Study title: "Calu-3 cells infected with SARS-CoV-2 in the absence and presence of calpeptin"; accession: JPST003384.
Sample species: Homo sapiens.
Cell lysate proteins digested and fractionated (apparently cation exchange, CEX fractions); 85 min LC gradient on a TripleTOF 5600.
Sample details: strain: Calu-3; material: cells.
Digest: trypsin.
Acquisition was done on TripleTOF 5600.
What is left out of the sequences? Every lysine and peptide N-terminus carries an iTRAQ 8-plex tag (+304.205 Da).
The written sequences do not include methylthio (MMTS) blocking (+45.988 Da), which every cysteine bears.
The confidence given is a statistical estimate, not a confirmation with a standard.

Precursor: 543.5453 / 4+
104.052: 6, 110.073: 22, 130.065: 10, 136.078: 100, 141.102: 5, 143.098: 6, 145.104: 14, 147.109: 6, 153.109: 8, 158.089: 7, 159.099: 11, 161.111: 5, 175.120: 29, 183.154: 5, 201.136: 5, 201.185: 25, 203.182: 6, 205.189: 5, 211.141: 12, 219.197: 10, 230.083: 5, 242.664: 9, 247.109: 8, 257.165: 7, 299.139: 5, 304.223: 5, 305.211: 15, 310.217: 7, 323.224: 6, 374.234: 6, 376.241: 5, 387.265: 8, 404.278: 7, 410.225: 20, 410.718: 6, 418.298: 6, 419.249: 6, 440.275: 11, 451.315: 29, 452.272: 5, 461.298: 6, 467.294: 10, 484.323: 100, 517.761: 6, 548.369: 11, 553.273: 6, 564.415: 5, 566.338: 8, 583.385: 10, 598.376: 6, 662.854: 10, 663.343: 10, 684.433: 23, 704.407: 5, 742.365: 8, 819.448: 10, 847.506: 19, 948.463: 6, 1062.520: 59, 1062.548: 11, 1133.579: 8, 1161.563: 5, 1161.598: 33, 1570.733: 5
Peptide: RGWDENVYYTVPLVR
Assignment confidence: almost certain
Other contenders: none in contention
PTMs: only the fixed ones
Molecular formula: C93[13C]7H151N26[15N]O27
Theoretical neutral mass: 2170.1478 Da
Mass error: +2.0 ppm
Intensity explained: 56%
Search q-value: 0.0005
From protein: Protein NipSnap homolog 1 (NIPSNAP1, Q9BPW8)
Species: Homo sapiens
Residues the ladder does not order: R1-W3, E5-N6, L13-V14
Matched peaks:
immonium Y: 136.078
y1: 175.120
int PL: 211.141
y4^2+: 242.664
y2-17: 257.165
cleaved tag: 305.211
y3: 387.265
b4^2+: 410.225
y4-17: 467.294
y4: 484.323
y5: 583.385
y6: 684.433
b3: 704.407
b4: 819.448
y7: 847.506
b6: 1062.520
b7: 1161.598
b10-18: 1570.733